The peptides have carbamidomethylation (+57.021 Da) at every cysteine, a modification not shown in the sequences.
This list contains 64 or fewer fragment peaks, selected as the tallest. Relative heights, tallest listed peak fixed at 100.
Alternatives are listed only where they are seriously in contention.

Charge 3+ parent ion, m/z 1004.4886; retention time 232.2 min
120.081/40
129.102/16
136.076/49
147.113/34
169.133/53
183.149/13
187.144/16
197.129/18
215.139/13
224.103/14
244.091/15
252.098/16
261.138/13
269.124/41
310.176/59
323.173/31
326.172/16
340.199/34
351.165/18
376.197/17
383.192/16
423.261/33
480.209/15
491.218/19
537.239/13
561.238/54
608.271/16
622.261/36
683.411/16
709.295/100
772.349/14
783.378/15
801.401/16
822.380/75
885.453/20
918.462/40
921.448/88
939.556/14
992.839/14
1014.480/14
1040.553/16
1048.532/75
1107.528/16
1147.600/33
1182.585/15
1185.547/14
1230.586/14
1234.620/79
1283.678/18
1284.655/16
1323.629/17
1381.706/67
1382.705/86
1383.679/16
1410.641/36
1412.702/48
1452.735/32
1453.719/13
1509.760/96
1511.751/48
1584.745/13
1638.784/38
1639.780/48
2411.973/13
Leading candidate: [+42.0106]-DIMAEIYKNGPVEGAFSVYSDFLLYK - good
Molecular formula: C141H207N29O42S | Calculated mass: 3010.4674 Da | Cleavages seen: 12 of 25 | Source protein: Cathepsin B (CTSB, P07858) | Protein positions: 238-263 | Residues whose order the peaks leave open: D1-V12, Y19-S20, F22-L23
Fragment ions:
y13	1509.76
y11 iso1	1382.71
y10	1234.62
y8	1048.53
y11	1381.71
y2	310.18
imm Y	136.08
y14 iso1	1639.78
int NGP	269.12
imm F	120.08
y14	1638.78
y1	147.11
y9	1147.60
y3	423.26
y12	1452.74
int GPVE	383.19
y5	683.41
int PVE	326.17
b20++	1107.53
y1-H2O	129.10

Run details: The origin of the sample is Homo sapiens. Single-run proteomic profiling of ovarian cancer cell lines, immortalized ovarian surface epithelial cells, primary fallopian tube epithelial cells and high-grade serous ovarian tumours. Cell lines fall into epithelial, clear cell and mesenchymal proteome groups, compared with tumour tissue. Protease for the digest: trypsin. The data were collected using HCD fragmentation.